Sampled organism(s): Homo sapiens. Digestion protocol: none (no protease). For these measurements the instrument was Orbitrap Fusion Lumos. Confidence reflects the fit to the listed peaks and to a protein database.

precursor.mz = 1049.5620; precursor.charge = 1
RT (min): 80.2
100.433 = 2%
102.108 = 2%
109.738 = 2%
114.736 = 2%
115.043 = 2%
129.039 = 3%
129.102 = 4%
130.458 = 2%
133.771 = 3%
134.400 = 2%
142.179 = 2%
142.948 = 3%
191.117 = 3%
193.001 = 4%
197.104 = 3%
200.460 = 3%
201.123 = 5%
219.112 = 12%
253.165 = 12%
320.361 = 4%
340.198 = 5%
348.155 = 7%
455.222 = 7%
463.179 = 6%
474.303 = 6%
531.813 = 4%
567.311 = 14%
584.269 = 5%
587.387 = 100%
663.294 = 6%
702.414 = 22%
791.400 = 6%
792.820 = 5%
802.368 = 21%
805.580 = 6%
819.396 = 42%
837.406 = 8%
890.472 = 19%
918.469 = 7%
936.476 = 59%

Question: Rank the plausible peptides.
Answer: FAEDSLRVI
Confidence: near certain

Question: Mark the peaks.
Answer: 191.12 a2; 201.12 internal-SL; 219.11 b2; 348.16 b3; 463.18 b4; 587.39 y5; 663.29 b6; 702.41 y6; 791.40 a7; 802.37 b7-NH3; 819.40 b7; 890.47 a8; 918.47 b8

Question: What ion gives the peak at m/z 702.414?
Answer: It is y6 at m/z 702.414: the last 6 residues (DSLRVI), charge 1+.

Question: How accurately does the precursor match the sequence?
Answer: The calculated value is m/z 1049.5626, and the resulting error is -0.6 ppm.

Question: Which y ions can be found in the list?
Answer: y5 and y6.

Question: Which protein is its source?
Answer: Dynamin-like GTPase OPA1, mitochondrial (OPA1, O60313), residues 717 to 725.